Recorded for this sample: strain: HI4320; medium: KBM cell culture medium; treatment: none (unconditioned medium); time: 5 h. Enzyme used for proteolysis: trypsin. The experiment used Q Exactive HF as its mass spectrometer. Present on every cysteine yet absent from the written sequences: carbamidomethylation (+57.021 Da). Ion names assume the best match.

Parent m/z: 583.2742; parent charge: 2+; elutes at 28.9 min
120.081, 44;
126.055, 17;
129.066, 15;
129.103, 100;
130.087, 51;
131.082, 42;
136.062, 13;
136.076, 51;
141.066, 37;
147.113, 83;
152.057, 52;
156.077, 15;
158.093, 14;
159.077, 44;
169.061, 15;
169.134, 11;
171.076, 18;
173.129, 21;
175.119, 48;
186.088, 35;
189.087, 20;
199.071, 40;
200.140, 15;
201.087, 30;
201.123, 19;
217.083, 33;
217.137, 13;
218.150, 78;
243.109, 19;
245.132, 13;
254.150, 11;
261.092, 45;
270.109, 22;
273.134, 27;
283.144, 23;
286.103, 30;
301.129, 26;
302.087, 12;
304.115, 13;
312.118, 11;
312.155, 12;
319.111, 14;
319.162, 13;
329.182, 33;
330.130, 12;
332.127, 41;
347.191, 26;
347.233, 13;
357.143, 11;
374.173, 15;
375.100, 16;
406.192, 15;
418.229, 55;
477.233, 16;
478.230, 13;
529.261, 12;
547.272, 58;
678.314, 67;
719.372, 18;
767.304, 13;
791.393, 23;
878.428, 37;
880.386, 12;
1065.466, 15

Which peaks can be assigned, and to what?
147.113: y1 +K; 218.150: y2 +A; 347.191: y3 +E; 418.229: y4 +A; 547.272: y5 +E; 678.314: y6 +M; 791.393: y7 +L; 878.428: y8 +S; 159.077: b2 +AS; 129.103: y1-H2O; 130.087: y1-NH3; 200.140: y2-H2O; 201.123: y2-NH3; 329.182: y3-H2O; 529.261: y5-H2O; 141.066: b2-H2O; 270.109: b3-H2O; 357.143: b4-H2O; 131.082: a2; 286.103: internal SES-H2O; 304.115: internal SES; 312.118: internal EAE-H2O; 330.130: internal EAE; 332.127: internal MEA; 374.173: internal LME

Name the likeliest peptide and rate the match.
{"ASESLMEAEAK": "99%"}

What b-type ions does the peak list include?
b2.

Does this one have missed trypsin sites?
Count: 0.